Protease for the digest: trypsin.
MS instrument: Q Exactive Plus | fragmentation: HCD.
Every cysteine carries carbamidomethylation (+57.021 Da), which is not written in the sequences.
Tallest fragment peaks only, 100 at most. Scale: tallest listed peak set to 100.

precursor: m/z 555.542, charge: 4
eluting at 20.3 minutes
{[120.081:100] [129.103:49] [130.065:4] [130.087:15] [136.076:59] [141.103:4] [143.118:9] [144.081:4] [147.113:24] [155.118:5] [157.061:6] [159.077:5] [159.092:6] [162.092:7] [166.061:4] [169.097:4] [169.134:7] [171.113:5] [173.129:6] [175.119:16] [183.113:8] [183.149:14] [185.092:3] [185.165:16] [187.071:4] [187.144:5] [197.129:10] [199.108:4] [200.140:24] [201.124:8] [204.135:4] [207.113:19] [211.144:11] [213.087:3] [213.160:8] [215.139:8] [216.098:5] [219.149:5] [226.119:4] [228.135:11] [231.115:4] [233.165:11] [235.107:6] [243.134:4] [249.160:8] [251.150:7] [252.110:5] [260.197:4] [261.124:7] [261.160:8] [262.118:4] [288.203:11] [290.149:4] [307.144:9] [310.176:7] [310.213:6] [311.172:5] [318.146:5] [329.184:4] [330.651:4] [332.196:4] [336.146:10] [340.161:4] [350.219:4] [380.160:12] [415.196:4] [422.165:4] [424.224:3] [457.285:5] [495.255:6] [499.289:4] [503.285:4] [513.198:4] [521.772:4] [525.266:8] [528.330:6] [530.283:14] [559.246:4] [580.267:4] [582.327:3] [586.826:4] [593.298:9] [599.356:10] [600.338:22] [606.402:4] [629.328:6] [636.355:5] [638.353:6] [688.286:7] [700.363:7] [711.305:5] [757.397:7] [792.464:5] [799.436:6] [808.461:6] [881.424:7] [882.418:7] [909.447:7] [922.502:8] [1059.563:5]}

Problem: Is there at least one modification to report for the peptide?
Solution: The answer is no.

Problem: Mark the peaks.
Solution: 147.113 (y1), 310.176 (y2), 424.224 (y3), 525.266 (y4), 638.353 (y5), 808.461 (y7), 922.502 (y8), 1059.563 (y9), 530.283 (y9++), 586.826 (y10++), 636.355 (y11++), 559.246 (b5), 688.286 (b6), 129.103 (y1-H2O), 130.087 (y1-NH3), 521.772 (y9-NH3++), 311.172 (internal ITN-H2O), 329.184 (internal ITN), 350.219 (internal VIH), 120.081 (imm(F)), 136.076 (imm(Y))

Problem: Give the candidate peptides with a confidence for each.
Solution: SDKNNEFIVIHNGIITNYK
Probability correct: 99%

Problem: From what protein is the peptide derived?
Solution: Glutamine--fructose-6-phosphate aminotransferase [isomerizing] 1 (GFPT1, Q06210), residues 112 to 130.

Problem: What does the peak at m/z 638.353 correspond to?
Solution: m/z 638.353 is assigned as y5, that is, the last 5 residues (ITNYK), charge 1+.